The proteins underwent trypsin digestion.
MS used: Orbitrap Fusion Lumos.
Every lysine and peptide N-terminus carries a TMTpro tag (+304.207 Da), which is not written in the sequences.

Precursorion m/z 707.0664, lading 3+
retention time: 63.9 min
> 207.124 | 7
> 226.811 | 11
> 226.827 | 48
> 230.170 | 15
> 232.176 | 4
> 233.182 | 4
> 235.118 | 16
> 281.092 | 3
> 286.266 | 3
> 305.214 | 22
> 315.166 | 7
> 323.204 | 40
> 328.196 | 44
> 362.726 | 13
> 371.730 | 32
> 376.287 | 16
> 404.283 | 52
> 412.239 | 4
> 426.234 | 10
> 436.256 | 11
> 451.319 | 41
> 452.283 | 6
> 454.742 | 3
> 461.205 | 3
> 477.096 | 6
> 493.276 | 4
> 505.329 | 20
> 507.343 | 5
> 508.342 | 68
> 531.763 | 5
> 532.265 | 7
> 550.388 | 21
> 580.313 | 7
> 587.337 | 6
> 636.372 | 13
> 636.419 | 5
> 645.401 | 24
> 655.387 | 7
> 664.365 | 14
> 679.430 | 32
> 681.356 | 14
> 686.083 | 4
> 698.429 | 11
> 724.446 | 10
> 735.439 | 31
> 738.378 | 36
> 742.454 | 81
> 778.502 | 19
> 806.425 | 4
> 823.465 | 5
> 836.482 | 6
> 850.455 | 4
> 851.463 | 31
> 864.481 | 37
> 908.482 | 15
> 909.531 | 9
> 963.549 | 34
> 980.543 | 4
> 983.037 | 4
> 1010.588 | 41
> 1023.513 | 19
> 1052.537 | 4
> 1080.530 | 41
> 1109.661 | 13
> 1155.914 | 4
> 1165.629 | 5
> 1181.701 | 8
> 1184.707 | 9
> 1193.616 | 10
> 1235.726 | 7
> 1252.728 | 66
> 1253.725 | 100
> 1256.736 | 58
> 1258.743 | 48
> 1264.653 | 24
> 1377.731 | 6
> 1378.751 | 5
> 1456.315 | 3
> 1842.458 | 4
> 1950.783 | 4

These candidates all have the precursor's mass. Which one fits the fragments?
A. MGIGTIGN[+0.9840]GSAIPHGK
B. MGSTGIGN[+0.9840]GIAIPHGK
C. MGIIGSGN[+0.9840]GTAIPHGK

The answer is B. Count the b and y ions that match: 12 for A, 19 for B and 12 for C.

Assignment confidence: 99%
Fragment matches: 451.32 is y1 | 508.34 is y2 | 645.40 is y3 | 323.20 is y3++ | 742.45 is y4 | 371.73 is y4++ | 436.26 is b1 | 493.28 is b2 | 580.31 is b3 | 681.36 is b4 | 738.38 is b5 | 851.46 is b6 | 908.48 is b7 | 1023.51 is b8 | 1080.53 is b9 | 1193.62 is b10 | 1264.65 is b11 | 1377.73 is b12 | 806.43 is b14++ | 724.45 is y4-H2O | 823.47 is a6 | 1052.54 is a9 | 305.21 is intact tag